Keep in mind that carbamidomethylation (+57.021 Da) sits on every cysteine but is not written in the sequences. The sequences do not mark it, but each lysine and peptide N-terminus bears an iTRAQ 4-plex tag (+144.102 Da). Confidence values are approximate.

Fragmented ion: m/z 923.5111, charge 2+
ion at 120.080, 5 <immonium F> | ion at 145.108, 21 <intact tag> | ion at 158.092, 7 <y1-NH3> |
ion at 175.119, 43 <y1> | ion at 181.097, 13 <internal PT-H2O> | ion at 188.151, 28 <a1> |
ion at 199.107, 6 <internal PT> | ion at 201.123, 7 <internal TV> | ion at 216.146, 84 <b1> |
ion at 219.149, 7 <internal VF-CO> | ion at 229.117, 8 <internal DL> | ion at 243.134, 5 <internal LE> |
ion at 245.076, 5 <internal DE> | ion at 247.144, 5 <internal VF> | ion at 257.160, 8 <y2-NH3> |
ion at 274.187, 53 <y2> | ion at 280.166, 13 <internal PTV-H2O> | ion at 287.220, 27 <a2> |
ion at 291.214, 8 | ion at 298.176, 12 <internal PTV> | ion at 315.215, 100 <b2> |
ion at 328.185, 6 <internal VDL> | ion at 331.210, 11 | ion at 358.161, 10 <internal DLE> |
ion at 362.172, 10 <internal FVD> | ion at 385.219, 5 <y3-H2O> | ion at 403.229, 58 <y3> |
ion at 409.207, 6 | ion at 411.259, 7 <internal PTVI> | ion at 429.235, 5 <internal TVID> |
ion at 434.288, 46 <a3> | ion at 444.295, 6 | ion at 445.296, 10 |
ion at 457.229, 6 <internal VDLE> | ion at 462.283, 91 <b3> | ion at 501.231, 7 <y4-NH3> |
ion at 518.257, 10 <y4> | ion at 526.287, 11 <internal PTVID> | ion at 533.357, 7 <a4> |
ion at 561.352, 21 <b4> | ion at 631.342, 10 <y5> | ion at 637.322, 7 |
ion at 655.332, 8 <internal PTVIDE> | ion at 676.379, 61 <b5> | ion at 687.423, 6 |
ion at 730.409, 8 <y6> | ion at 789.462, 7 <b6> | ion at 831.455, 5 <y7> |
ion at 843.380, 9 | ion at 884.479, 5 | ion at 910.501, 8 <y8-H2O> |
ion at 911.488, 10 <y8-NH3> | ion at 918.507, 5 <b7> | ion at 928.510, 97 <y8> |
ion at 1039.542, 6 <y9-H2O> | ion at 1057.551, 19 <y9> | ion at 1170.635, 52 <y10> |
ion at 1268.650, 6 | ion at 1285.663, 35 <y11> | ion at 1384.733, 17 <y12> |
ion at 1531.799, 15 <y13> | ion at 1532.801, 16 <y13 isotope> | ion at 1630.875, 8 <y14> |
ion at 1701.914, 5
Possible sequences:
#1 AVFVDLEPTVIDEVR (confidence 99%)
Modified residues: only the fixed ones | Monoisotopic mass: 1845.0006 Da | Error: +3.8 ppm | Matched intensity: 93% | Neutral mass: 1845.008 Da

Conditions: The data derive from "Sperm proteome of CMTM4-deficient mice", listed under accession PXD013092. The material is from Mus musculus. Pooled sperm proteins reduced with DTT, alkylated with iodoacetamide, trypsin digested overnight, iTRAQ labelled; analysed on a Q Exactive. The protease used was trypsin. The mass spectrometer was Q Exactive.